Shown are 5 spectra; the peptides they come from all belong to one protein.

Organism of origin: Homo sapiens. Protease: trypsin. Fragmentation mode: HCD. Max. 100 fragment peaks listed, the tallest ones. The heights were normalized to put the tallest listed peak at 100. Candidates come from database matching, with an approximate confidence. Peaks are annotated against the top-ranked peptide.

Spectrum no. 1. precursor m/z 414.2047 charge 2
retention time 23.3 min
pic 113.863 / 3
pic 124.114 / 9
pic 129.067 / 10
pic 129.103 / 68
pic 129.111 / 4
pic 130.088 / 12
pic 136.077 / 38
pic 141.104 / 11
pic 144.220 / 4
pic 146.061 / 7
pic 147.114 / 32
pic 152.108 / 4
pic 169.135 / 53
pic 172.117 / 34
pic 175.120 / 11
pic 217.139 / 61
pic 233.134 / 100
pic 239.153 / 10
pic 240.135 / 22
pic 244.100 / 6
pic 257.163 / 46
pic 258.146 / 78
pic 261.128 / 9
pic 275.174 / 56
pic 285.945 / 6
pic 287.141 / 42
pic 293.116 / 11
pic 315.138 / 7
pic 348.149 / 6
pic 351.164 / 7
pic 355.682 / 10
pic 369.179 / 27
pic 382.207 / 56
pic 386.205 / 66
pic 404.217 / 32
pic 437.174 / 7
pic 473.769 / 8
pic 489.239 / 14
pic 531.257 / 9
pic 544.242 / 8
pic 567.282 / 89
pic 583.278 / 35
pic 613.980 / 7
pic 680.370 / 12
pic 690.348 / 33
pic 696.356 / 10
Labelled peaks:
147.114: y1 +K
275.174: y2 +Q
404.217: y3 +E
567.282: y4 +Y
680.370: y5 +I
261.128: b2 +M[+15.9949]I
129.103: y1-H2O
130.088: y1-NH3
257.163: y2-H2O
258.146: y2-NH3
386.205: y3-H2O
489.239: b4-CH4SO
233.134: a2
382.207: p-CH4SO^2
293.116: YE internal
136.077: Y immonium
Likeliest peptide: M[+15.9949]IYEQK
Est. probability: 0.99
Other contenders: n/a

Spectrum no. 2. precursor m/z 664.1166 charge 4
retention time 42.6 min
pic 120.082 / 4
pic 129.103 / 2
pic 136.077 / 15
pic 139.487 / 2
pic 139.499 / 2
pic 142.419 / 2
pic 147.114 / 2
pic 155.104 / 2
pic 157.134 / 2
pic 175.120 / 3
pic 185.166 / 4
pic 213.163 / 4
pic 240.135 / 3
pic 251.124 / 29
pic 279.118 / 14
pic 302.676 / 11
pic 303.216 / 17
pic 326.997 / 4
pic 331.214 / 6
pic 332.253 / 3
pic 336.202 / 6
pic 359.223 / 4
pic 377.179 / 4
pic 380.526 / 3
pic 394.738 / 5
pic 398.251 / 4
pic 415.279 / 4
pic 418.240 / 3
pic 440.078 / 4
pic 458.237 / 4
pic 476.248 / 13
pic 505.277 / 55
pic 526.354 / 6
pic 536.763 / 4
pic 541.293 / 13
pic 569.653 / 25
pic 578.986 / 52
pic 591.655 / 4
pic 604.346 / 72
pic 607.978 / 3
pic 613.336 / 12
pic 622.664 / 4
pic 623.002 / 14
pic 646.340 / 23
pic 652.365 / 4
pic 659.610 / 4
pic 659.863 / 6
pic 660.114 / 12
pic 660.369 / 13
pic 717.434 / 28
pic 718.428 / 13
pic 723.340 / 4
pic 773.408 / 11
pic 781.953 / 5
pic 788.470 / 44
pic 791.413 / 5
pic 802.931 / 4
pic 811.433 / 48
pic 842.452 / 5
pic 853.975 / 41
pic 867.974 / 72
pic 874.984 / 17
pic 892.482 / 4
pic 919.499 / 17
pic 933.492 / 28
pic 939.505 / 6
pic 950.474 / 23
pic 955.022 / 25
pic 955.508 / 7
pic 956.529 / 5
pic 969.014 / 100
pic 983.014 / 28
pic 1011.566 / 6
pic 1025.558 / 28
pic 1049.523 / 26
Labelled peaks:
147.114: y1 +K
303.216: y2 +R
418.240: y3 +D
505.277: y4 +S
604.346: y5 +V
302.676: y5^2
717.434: y6 +I
359.223: y6^2
788.470: y7 +A
394.738: y7^2
919.499: y8 +M
781.953: y13^2
874.984: y15^2 +GE
939.505: y16^2 +E
983.014: y17^2 +S
398.251: b3 +RIQ
526.354: b4 +K
811.433: b13^2
541.293: b13^3
867.974: b14^2 +L
578.986: b14^3
933.492: b15^2 +M
622.664: b15^3
969.014: b16^2 +A
646.340: b16^3
1025.558: b17^2 +I
129.103: y1-H2O
336.202: b5-H2O^2
659.610: p-H2O^4
659.863: p-NH3^4
185.166: IV-CO internal
213.163: IV internal
458.237: VSDR internal
120.082: F immonium
136.077: Y immonium
660.114: p-NH3^4 isotope
660.369: p-NH3^4 2nd isotope
Likeliest peptide: RIQKYSEGEIRFNLMAIVSDRK
Est. probability: 0.99
Other contenders: n/a

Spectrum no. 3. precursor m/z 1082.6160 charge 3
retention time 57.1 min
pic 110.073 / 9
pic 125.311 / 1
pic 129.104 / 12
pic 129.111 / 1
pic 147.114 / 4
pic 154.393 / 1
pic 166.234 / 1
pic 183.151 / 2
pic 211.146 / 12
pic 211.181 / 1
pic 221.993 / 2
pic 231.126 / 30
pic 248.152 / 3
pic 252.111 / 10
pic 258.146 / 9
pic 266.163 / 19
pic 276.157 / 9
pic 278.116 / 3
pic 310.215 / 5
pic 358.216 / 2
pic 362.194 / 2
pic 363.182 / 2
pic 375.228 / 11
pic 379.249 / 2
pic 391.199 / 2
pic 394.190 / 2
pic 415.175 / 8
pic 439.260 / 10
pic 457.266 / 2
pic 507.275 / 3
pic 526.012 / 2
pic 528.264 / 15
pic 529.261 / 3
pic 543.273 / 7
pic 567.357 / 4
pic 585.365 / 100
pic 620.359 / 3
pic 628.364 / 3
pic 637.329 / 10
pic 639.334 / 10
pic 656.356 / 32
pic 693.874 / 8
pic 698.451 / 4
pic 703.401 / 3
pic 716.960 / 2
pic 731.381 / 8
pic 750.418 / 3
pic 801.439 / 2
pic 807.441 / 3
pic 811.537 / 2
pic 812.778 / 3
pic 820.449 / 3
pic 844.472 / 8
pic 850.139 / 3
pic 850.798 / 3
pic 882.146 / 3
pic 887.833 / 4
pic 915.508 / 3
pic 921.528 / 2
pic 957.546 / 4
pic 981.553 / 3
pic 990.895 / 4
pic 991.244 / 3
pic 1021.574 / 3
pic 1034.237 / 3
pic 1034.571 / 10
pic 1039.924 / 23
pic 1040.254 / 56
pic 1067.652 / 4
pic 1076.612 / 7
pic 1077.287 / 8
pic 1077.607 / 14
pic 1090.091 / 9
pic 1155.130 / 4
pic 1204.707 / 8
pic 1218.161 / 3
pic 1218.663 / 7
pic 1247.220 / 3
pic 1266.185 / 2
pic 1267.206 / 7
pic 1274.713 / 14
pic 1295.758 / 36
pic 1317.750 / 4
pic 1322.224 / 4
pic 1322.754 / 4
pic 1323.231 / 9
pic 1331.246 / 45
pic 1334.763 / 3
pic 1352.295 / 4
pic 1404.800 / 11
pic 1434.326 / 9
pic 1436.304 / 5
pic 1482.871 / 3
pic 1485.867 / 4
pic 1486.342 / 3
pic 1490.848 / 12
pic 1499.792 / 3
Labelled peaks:
147.114: y1 +K
276.157: y2 +E
375.228: y3 +V
585.365: y5 +PL
698.451: y6 +I
811.537: y7 +L
1067.652: y9 +QQ
1204.707: y10 +H
1404.800: y12 +AE
1247.220: y21^2
1295.758: y22^2 +P
1352.295: y23^2 +L
1490.848: y25^2 +NY
1039.924: y26^3 +H
266.163: b2 +KH
543.273: b4 +NY
656.356: b5 +L
637.329: b10^2
693.874: b11^2 +L
750.418: b12^2 +L
921.528: b15^2 +KTL
1021.574: b17^2 +AE
1090.091: b18^2 +H
1218.161: b20^2 +QQ
1274.713: b21^2 +L
1331.246: b22^2 +I
1436.304: b24^2 +PL
1485.867: b25^2 +V
129.104: y1-H2O
258.146: y2-H2O
567.357: y5-H2O
248.152: b2-H2O
362.194: b3-H2O
363.182: b3-NH3
639.334: b5-NH3
1266.185: b21-NH3^2
1322.224: b22-H2O^2
628.364: a5
1076.612: p-H2O^3
183.151: LP-CO internal
211.146: LP internal
252.111: HN internal
278.116: NY internal
310.215: PLV internal
358.216: LPF internal
391.199: NYL internal
394.190: HQQ internal
415.175: HNY internal
439.260: PLVE internal
507.275: HQQL internal
528.264: HNYL internal
110.073: H immonium
1040.254: y26^3 isotope
1218.663: b20^2 isotope
Likeliest peptide: KHNYLPFIMELLKTLAEHQQLIPLVEK
Est. probability: 0.99
Other contenders: n/a

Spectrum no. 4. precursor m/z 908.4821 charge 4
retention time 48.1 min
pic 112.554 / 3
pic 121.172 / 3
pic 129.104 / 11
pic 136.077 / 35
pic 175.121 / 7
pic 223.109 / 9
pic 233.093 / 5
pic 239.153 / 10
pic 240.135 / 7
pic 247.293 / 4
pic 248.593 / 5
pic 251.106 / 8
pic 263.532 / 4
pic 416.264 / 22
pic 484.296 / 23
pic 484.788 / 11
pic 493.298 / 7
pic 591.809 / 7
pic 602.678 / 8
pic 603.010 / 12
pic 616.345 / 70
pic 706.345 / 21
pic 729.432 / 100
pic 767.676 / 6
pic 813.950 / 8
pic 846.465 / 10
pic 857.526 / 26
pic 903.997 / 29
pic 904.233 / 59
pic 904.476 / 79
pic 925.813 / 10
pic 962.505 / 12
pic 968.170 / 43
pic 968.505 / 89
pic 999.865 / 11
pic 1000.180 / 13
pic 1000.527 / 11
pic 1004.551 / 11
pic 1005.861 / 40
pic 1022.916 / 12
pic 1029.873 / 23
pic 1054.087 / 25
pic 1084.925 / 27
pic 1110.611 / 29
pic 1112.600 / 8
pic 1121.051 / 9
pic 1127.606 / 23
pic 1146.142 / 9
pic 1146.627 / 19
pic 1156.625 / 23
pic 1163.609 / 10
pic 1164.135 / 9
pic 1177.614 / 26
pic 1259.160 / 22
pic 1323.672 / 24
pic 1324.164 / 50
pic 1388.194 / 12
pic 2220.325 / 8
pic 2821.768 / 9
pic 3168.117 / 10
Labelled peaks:
175.121: y1 +R
416.264: y3 +LQ
616.345: y5 +AE
729.432: y6 +I
857.526: y7 +K
493.298: y8^2 +Q
602.678: y14^3
1004.551: y16^2 +SD
1054.087: y17^2 +V
1110.611: y18^2 +I
1146.142: y19^2 +A
1127.606: y28^3
1156.625: y29^3 +S
251.106: b2 +YS
706.345: b12^2
1177.614: b20^2
1259.160: b21^2 +Y
1323.672: b22^2 +E
968.170: b24^3 +QK
1005.861: b25^3 +I
484.296: y8-H2O^2
484.788: y8-NH3^2
233.093: b2-H2O
223.109: a2
904.233: p-NH3^4
136.077: Y immonium
603.010: y14^3 isotope
904.476: p-NH3^4 isotope
968.505: b24^3 isotope
1324.164: b22^2 isotope
Likeliest peptide: YSEGEIRFNLMAIVSDRKMIYEQKIAELQR
Est. probability: 0.99
Other contenders: n/a

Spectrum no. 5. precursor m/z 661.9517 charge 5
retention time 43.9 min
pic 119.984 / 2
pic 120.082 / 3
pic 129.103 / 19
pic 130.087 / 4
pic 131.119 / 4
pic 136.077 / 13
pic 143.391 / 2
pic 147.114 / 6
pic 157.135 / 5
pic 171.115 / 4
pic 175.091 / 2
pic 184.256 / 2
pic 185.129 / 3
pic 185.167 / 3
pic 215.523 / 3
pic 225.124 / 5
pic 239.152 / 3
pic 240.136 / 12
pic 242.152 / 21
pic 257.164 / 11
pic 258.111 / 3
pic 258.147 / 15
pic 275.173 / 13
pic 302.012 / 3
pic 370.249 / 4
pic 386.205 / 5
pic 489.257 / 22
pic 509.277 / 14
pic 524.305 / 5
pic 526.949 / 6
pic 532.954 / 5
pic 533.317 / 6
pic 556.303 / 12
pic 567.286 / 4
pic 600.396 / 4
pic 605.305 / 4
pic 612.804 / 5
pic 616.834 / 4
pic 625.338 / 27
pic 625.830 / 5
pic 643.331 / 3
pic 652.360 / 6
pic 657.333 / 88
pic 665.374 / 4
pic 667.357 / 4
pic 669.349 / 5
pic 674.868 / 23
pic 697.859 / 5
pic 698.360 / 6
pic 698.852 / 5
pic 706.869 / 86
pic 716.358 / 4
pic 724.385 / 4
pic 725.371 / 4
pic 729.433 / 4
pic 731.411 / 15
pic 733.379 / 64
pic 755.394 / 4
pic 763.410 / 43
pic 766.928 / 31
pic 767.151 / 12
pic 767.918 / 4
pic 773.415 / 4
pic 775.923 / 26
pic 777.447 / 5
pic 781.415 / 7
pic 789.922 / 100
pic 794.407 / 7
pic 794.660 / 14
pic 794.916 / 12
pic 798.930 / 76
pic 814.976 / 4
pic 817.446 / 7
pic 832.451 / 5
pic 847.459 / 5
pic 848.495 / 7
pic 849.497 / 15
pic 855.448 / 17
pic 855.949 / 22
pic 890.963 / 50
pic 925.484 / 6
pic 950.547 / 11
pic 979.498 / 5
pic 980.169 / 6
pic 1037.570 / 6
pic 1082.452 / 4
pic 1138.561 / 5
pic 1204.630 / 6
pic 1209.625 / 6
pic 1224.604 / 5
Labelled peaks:
147.114: y1 +K
275.173: y2 +Q
567.286: y4 +YE
556.303: y8^2
657.333: y10^2 +SD
706.869: y11^2 +V
763.410: y12^2 +I
509.277: y12^3
798.930: y13^2 +A
532.954: y13^3
979.498: y24^3
242.152: b2 +IQ
370.249: b3 +K
533.317: b4 +Y
1204.630: b10
733.379: b12^2 +FN
489.257: b12^3
789.922: b13^2 +L
526.949: b13^3
855.448: b14^2 +M
890.963: b15^2 +A
129.103: y1-H2O
130.087: y1-NH3
257.164: y2-H2O
258.147: y2-NH3
386.205: y3-H2O
524.305: y8-CH4SO^2
605.305: y9-NH3^2
625.338: y10-CH4SO^2
674.868: y11-CH4SO^2
697.859: y11-H2O^2
698.360: y11-NH3^2
731.411: y12-CH4SO^2
766.928: y13-CH4SO^2
225.124: b2-NH3
667.357: b11-H2O^2
781.415: b13-NH3^2
157.135: AI-CO internal
185.129: AI internal
258.111: EQ internal
120.082: F immonium
136.077: Y immonium
855.949: b14^2 isotope
Likeliest peptide: IQKYSEGEIRFNLMAIVSDRKM[+15.9949]IYEQK
Est. probability: 0.99
Other contenders: n/a

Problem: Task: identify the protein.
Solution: Ubiquitin carboxyl-terminal hydrolase isozyme L5 (UCHL5, Q9Y5K5).

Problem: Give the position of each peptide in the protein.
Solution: RIQKYSEGEIRFNLMAIVSDRK (207-228), IQKYSEGEIRFNLMAIVSDRKMIYEQK (208-234), YSEGEIRFNLMAIVSDRKMIYEQKIAELQR (211-240), MIYEQK (229-234), KHNYLPFIMELLKTLAEHQQLIPLVEK (289-315).

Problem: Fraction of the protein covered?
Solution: Coverage 19% (61/329 residues).